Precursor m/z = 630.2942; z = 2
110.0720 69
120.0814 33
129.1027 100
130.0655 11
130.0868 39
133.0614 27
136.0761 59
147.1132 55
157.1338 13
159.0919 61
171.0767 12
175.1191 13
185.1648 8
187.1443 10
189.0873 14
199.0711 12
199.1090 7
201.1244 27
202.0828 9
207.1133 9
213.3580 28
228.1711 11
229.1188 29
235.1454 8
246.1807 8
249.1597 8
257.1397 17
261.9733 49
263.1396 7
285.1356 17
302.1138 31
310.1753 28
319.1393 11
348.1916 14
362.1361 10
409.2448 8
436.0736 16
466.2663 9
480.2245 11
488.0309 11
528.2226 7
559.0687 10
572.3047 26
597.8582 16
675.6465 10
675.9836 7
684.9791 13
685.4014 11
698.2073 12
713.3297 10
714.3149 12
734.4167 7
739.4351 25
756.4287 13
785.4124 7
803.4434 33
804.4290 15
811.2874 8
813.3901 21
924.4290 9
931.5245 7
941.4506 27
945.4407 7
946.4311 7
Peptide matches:
#1 SNFLHDVQWN: 0.65
Identified fragments: 133.0614 -> y1 | 319.1393 -> y2 | 202.0828 -> b2 | 714.3149 -> b6 | 813.3901 -> b7 | 941.4506 -> b8 | 302.1138 -> y2-17 | 924.4290 -> b8-17 | 480.2245 -> internal HDVQ | 110.0720 -> imm(H) | 120.0814 -> imm(F) | 159.0919 -> imm(W)

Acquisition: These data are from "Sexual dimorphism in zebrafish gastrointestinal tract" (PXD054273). Derived from Danio rerio. Recorded for this sample: material: gastrointestinal tract. The peptides come from proteins digested with trypsin. Recorded with HCD fragmentation (instrument: Q Exactive HF).